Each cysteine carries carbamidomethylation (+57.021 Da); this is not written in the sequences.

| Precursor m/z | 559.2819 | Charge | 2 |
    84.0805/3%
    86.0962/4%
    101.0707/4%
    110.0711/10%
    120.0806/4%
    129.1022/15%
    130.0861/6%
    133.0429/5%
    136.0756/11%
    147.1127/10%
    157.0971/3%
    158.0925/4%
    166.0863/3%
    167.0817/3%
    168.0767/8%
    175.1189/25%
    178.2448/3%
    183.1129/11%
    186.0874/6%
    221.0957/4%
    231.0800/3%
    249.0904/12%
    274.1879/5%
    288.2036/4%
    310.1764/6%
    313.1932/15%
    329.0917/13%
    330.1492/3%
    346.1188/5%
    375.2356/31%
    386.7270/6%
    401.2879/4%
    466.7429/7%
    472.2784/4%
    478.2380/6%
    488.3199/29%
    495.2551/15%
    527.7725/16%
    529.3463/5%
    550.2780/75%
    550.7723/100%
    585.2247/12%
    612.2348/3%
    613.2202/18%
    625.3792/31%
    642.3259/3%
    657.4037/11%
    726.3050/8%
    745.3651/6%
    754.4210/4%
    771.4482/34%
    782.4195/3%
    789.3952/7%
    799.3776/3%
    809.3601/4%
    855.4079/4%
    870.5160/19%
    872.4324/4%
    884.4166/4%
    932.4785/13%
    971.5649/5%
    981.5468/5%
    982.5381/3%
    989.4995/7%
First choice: QGCFHITVR [secure, 99%]
Elemental formula: C48H76N16O13S | Error: -0.5 ppm | Matched intensity: 63% | Backbone bonds with an ion: 8 of 8 | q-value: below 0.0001 | Neutral mass: 1116.549 Da
Fragment ions:
m/z 86.0962: immonium L/I
m/z 101.0707: a1
m/z 110.0711: immonium H
m/z 120.0806: immonium F
m/z 133.0429: immonium C(cam)
m/z 158.0925: a2
m/z 168.0767: b2-H2O
m/z 175.1189: y1
m/z 186.0874: b2
m/z 274.1879: y2
m/z 313.1932: y5++
m/z 329.0917: b3-NH3
m/z 346.1188: b3
m/z 375.2356: y3
m/z 386.7270: y6++
m/z 466.7429: y7++
m/z 488.3199: y4
m/z 495.2551: y8++
m/z 550.2780: precursor-H2O++
m/z 550.7723: precursor-NH3++
m/z 612.2348: b5-H2O
m/z 613.2202: b5-NH3
m/z 625.3792: y5
m/z 726.3050: b6-NH3
m/z 932.4785: y7
m/z 989.4995: y8
Probably mixed in: M[Oxidation]TVNQQLIR (2+, m/z 559.80): b2 249.0904, y2 288.2036, y3 401.2879, y4 529.3463, y5 657.4037, y6 771.4482, y7 870.5160, y8 971.5649

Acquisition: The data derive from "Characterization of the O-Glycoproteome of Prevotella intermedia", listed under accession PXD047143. Taxonomy: Prevotella intermedia ATCC 25611 = DSM 20706. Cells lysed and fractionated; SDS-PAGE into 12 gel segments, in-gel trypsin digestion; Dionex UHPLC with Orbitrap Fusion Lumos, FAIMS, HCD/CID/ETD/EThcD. Recorded for this sample: strain: ATCC 25611. The protease here was trypsin. The measurements were made on Orbitrap Fusion Lumos.